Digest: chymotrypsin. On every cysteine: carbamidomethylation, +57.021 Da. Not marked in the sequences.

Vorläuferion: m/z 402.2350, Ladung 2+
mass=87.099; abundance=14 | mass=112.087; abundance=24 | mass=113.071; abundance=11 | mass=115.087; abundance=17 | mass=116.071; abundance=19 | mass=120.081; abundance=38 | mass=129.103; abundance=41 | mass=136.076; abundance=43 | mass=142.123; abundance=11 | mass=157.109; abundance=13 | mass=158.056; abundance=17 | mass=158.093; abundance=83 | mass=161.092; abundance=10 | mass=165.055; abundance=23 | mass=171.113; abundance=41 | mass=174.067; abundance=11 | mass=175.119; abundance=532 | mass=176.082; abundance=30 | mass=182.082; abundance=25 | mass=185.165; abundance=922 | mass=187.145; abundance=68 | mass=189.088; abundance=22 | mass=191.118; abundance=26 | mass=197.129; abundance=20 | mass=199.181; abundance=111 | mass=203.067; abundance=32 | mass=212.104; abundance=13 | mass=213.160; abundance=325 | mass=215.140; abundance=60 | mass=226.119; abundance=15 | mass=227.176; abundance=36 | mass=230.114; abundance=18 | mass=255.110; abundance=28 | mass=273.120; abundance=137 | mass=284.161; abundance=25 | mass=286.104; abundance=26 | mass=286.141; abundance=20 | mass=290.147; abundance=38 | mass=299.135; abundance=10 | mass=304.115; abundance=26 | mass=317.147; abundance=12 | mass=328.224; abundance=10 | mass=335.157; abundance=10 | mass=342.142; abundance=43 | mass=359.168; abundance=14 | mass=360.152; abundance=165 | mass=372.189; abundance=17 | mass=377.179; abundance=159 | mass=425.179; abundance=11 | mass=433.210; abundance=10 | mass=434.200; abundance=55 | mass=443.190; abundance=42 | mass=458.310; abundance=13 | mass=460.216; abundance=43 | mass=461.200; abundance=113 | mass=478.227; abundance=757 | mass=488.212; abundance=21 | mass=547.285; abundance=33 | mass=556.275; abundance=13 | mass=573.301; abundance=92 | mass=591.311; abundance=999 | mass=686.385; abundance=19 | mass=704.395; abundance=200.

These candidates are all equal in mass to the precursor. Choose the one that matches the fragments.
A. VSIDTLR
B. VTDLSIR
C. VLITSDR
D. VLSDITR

VLITSDR, option C.

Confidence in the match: 0.99
Peak annotations: y5 at 591.311 | a2 at 185.165 | y4 at 478.227 | y1 at 175.119 | b2 at 213.160 | y6 at 704.395 | y3-17 at 360.152 | y3 at 377.179 | y2-17 at 273.120 | y4-17 at 461.200 | int. LI-28 at 199.181 | y5-18 at 573.301 | y1-17 at 158.093 | int. IT-28 at 187.145 | int. IT at 215.140 | y4-18 at 460.216 | y2 at 290.147 | int. LI at 227.176 | int. SD at 203.067 | int. TSD at 304.115 | int. TSD-18 at 286.104 | immonium R-17 at 112.087 | int. TS at 189.088 | int. IT-18 at 197.129 | y6-18 at 686.385 | y3-18 at 359.168 | y1-18 at 157.109 | int. TS-28 at 161.092 | int. LIT at 328.224